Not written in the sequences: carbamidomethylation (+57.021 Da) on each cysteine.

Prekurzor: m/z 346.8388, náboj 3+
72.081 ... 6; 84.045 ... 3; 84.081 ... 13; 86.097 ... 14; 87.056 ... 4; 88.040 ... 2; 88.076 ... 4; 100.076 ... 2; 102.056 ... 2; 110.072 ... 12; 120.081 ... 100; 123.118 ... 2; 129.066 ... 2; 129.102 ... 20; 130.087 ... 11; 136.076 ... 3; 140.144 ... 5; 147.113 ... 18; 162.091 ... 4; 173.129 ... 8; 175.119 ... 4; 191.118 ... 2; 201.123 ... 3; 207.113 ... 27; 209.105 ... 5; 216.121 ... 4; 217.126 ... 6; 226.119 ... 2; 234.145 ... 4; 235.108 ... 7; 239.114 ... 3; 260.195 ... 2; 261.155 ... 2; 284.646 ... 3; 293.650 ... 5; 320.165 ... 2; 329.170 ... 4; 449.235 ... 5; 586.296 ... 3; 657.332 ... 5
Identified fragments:
147.113 y1+
261.155 y2+
449.235 y4+
586.296 y5+
293.650 y5++
657.332 y6+
329.170 y6++
235.108 b2+
129.102 y1-H2O+
130.087 y1-NH3+
284.646 y5-H2O++
320.165 y6-H2O++
207.113 a2+
209.105 int. AH
239.114 int. HT
84.081 imm K-NH3
87.056 imm N
110.072 imm H
120.081 imm F
First choice: FSFAHTSNK, 0.99
Modifications: none; Molecular formula: C47H67N13O14; Theoretical neutral mass: 1037.4930 Da; Error: +1.5 ppm; Intensity explained: 74%; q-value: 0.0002; From protein: Protein disulfide-isomerase (pdi-3, G5ED07); Precursor neutral mass: 1037.495 Da

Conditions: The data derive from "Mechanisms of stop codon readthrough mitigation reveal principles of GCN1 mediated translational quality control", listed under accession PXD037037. Species in the dataset: Caenorhabditis elegans and Homo sapiens. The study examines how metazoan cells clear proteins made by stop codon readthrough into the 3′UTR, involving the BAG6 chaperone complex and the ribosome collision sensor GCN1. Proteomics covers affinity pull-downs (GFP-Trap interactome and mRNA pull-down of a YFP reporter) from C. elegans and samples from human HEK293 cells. Enzyme used for proteolysis: trypsin. The mass spectrometer used was Q Exactive HF, with HCD as the fragmentation method.